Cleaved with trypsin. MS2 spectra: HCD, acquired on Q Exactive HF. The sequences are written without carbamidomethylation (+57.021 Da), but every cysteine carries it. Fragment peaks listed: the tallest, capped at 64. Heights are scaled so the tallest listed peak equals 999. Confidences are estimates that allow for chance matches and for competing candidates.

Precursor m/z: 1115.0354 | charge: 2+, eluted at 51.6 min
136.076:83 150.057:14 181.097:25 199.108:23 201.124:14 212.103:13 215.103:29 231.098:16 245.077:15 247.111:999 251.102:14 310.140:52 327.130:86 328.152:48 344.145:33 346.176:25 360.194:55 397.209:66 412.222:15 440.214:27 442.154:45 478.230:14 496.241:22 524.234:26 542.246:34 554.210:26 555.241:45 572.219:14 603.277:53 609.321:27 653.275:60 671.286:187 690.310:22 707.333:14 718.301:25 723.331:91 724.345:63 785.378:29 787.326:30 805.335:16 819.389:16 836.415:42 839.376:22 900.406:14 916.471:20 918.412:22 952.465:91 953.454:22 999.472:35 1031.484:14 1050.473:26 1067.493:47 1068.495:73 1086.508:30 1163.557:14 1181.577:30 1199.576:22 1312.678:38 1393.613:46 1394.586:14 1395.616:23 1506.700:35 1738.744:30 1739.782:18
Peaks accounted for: 150.057 (y1), 247.111 (y2), 360.194 (y3), 215.103 (b2), 344.145 (b3), 542.246 (b5), 671.286 (b6), 839.376 (b8), 952.465 (b9), 1067.493 (b10), 1393.613 (b13), 1506.700 (b14), 524.234 (b5-H2O), 653.275 (b6-H2O), 1739.782 (b16-NH3), 181.097 (internal PT-H2O), 199.108 (internal PT), 201.124 (internal SI), 212.103 (internal PN), 231.098 (internal TE), 245.077 (internal DE), 251.102 (internal YS), 310.140 (internal EPT-H2O), 327.130 (internal DPN), 328.152 (internal EPT), 397.209 (internal PALD), 440.214 (internal LDPN), 442.154 (internal DPND), 496.241 (internal PTEPA), 603.277 (internal PNDLY), 609.321 (internal PTEPAL), 690.310 (internal PNDLYS), 136.076 (immonium Y)
Top candidate: VDEPTEPALDPNDLYSIIPM (near certain)
Mods: none
Chemical formula: C99H153N21O35S
Theoretical neutral mass: 2228.0559 Da
Error: +0.2 ppm
Share of listed intensity explained: 72%
Bonds covered: 12 of 19
Peptide ends: one end was not made by the enzyme